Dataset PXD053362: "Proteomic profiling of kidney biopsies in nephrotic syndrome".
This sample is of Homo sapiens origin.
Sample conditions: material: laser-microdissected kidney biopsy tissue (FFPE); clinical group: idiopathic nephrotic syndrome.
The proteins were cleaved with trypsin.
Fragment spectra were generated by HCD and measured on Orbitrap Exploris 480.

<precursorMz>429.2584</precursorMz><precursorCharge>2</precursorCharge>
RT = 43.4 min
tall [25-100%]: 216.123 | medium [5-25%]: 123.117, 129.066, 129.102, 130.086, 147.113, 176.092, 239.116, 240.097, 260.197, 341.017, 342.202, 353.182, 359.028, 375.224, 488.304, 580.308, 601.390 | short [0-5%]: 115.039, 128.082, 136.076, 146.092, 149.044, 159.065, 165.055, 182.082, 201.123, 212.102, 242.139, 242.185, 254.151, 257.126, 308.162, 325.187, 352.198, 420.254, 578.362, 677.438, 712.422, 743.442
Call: QQLLDIK
Posterior probability: 99%
Close rivals: none
Mods: none | Precursor mass error: +0.5 ppm | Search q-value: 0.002 | Species: Homo sapiens | Cleavage: one end was not made by the enzyme | Order not fixed by the main ion series: none
Ion assignments: {"129.10": "y1-H2O", "130.09": "y1-NH3", "147.11": "y1", "239.12": "b2-H2O", "240.10": "b2-NH3", "242.19": "y2-H2O", "257.13": "b2", "260.20": "y2", "342.20": "internal-LLD", "352.20": "b3-H2O", "353.18": "b3-NH3", "375.22": "y3", "420.25": "p-H2O 2+", "488.30": "y4", "580.31": "b5-H2O", "601.39": "y5", "712.42": "y6-NH3"}